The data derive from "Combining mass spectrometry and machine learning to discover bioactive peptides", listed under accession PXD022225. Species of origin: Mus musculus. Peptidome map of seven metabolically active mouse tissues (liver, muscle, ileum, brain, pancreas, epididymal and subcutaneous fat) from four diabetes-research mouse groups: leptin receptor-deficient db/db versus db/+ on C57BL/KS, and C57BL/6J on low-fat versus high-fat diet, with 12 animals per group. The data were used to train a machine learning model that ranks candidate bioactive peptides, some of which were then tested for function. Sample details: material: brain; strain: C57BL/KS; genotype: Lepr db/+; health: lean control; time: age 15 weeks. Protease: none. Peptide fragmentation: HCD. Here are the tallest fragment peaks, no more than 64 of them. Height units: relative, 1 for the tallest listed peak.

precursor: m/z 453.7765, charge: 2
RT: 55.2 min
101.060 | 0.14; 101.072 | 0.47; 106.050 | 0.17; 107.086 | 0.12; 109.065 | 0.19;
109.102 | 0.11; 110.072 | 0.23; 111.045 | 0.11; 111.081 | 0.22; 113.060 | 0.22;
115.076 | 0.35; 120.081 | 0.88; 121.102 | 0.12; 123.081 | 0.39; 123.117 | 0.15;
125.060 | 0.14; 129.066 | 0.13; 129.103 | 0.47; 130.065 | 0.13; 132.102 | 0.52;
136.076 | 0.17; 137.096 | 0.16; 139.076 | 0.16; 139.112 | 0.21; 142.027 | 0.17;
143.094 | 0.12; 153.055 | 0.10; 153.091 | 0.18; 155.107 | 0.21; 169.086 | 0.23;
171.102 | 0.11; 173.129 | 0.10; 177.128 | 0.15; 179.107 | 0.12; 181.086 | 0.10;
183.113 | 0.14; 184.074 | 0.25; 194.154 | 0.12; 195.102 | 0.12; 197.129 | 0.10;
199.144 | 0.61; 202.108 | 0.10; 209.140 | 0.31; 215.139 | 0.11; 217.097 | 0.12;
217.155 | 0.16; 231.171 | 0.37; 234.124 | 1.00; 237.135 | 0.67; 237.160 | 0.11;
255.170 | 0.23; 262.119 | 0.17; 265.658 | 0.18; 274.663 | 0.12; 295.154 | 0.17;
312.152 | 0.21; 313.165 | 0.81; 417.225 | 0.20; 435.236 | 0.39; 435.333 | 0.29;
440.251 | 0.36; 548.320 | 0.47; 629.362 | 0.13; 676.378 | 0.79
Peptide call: HVPTLQVL (good, 85%)
Formula: C42H71N11O11
Theoretical neutral mass: 905.5335 Da
Error: +5.5 ppm
Cleavages seen: 5 of 7
Observed mass: 905.538 Da
Annotation: b_6 676.378; b_2 237.135; y_1 132.102; immonium Q 101.072; b_5 548.320; b_4 435.236; y_2 231.171; internal PTLQ 440.251; a_2 209.140; immonium H 110.072; b_4-H2O 417.225; b_5-H2O++ 265.658; b_5++ 274.663